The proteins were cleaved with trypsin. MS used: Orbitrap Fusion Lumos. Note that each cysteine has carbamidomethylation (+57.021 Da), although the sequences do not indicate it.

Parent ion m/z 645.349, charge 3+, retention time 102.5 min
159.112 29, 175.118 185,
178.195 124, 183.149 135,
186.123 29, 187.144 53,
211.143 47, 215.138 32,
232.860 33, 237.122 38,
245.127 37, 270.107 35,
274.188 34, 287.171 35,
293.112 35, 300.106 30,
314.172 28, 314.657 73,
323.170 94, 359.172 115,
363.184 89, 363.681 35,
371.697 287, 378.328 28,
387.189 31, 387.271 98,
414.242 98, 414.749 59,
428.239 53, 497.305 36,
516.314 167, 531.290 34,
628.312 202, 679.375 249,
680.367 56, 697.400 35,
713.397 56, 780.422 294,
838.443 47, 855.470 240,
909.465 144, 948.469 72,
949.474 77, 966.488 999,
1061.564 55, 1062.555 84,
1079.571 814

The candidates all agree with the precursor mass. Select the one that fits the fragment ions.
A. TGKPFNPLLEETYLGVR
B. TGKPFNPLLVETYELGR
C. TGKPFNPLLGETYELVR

Candidate C.

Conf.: very strong, 99%
Peak annotations: y1 = 175.118, y2 = 274.188, y3 = 387.271, y4 = 516.314, y5 = 679.375, y6 = 780.422, y7 = 909.465, y8 = 966.488, y9 = 1079.571, b3 = 287.171, b5 = 531.290, b6^2 = 323.170, b7^2 = 371.697, b8 = 855.470, b8^2 = 428.239, y8-H2O = 948.469, y9-H2O = 1061.564, b6-NH3 = 628.312, b6-NH3^2 = 314.657, b7-NH3^2 = 363.184, b8-NH3 = 838.443, int(PL-CO) = 183.149, int(GK) = 186.123, int(PL) = 211.143, int(PF) = 245.127, int(YE) = 293.112, int(PFN) = 359.172, y8-H2O iso1 = 949.474